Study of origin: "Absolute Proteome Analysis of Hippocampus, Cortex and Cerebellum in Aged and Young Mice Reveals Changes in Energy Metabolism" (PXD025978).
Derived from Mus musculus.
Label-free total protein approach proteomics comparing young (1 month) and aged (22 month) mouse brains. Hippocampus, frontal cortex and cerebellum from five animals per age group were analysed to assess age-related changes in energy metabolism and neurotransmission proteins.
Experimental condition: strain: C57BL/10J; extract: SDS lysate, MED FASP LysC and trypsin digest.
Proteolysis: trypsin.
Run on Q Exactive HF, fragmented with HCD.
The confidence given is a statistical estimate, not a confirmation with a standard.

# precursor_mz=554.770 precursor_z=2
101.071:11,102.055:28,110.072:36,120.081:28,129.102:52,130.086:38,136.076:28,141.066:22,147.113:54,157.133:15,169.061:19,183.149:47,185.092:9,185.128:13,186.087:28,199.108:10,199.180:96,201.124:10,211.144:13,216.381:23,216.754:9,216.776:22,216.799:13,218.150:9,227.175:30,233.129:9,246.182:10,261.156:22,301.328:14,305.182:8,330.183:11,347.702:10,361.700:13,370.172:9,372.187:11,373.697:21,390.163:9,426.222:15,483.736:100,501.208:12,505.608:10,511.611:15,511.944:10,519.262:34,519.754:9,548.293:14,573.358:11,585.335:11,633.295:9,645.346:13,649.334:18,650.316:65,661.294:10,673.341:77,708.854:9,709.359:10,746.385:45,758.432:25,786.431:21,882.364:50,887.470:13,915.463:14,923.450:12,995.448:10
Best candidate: LLCEPYENK (confidence 99%)
Mods: none
Bonds covered: 6 of 8
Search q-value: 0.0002
Species: Mus musculus
Neutral mass: 1107.525 Da
Order taken from the database: P5-E7
Explained peaks: 147.113 = y1, 261.156 = y2, 650.316 = y5, 882.364 = y7, 995.448 = y8, 227.175 = b2, 330.183 = b3, 129.102 = y1-H2O, 130.086 = y1-NH3, 372.187 = y3-H2O, 199.180 = a2, 390.163 = int EPY, 102.055 = imm. E, 136.076 = imm. Y
Probably co-isolated: ARAYGPGIEPTGNMVK, charge 3, m/z 554.29; its peaks: 246.182 = y2, 649.334 = y6, 673.341 = b7, 746.385 = y7, 915.463 = b9